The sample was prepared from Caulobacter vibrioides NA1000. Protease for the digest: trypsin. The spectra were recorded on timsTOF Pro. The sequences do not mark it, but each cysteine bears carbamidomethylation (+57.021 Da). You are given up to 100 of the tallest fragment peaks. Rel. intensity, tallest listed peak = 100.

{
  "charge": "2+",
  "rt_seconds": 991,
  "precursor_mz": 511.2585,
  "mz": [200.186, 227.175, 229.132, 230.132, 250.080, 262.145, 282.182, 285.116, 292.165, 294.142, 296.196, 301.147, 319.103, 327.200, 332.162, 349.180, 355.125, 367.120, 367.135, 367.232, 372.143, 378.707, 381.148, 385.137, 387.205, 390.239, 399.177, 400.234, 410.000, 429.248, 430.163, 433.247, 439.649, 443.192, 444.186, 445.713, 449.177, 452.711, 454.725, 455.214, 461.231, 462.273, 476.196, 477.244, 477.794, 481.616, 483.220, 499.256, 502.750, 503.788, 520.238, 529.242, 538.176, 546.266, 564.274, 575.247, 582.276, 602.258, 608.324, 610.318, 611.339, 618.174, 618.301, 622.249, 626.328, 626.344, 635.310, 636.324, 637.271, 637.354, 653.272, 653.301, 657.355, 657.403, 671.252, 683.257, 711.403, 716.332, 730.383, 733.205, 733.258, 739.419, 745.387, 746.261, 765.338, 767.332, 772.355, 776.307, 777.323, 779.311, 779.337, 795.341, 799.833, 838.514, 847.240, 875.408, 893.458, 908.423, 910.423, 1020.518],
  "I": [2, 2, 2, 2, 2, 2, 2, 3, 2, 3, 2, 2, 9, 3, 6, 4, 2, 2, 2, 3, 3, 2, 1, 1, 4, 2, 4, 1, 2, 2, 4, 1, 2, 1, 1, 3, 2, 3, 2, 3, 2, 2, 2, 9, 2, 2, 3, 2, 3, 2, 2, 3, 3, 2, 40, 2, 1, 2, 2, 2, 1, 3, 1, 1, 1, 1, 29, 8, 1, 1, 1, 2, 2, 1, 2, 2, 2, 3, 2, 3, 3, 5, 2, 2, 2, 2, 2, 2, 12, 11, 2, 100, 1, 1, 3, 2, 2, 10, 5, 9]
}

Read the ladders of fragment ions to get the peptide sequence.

Neutral mass 1020.502 Da (precursor m/z 511.2585, 2+).

y-ion ladder, read starting at the C-terminus, from H2O plus a proton (19.018):
y? 349.180: +330.162 = a gap that this step does not resolve
y? 477.244: +128.064 = Q
y? 564.274: +87.030 = S
y? 635.310: +71.036 = A
y? 795.341: +160.031 = C(+57.02)
y? 908.423: +113.082 = L/I
Between the last y ion and the whole peptide (MH+): 113.09 = L/I

b series, read from the N-terminus, starting from a proton (1.007):
b2 227.175: +226.168 = tentatively L/I + L/I
b3 387.205: +160.030 = C(+57.02)

Together the steps give LLCASQ{330.162}, with each open stretch written as its mass. L = Leu or Ile.

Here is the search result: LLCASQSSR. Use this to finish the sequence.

330.162 Da is SSR, whose residues add up to 330.165.
Peptide mass: 1020.502 Da (calculated).

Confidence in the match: 0.99
Fragment matches: 227.175 b(2); 332.162 y(3)-NH3; 349.180 y(3); 387.205 b(3); 445.713 y(8)-H2O++; 477.244 y(4); 502.750 precursor-NH3++; 546.266 y(5)-H2O; 564.274 y(5); 635.310 y(6); 777.323 y(7)-H2O; 795.341 y(7); 908.423 y(8)